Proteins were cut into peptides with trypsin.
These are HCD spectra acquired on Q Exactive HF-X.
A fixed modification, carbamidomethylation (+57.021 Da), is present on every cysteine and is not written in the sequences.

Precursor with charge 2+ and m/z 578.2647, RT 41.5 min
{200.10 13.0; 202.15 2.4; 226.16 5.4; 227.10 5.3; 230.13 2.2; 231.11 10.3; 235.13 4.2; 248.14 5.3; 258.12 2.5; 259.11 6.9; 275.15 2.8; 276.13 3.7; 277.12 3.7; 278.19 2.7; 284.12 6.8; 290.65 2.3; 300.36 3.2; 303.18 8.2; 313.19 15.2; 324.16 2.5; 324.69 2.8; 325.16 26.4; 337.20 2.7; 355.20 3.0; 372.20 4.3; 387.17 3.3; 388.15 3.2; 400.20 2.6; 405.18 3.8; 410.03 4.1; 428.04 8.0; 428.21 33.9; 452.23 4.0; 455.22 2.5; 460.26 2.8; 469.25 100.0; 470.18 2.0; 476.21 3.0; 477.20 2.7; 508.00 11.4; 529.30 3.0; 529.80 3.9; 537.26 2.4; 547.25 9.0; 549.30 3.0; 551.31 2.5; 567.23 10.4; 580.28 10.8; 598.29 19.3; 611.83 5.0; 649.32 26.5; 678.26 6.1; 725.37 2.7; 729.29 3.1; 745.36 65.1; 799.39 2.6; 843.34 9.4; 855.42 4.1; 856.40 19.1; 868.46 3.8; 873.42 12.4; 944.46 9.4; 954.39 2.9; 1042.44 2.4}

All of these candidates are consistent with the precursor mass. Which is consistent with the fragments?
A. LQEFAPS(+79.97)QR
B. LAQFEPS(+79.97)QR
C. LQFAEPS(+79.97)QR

Final answer: B, LAQFEPS(+79.97)QR.

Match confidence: 99%
Assignments:
  469.25 y4-H3PO4
  745.36 y6-H3PO4
  598.29 y5-H3PO4
  313.19 b3
  200.10 internal AQ
  873.42 y7-H3PO4
  567.23 y4
  944.46 y8-H3PO4
  843.34 y6
  303.18 y2
  259.11 internal FE-H2O
  284.12 y4++
  678.26 y5-H2O
  248.14 internal QF-CO
  227.10 internal EP
  372.20 y3-H3PO4
  235.13 y4-H3PO4++
  405.18 internal QFE
  277.12 internal FE
  276.13 internal QF
  387.17 internal QFE-H2O
  476.21 internal AQFE
  460.26 b4
  477.20 y7-H2O++
  1042.44 y8
  470.18 y3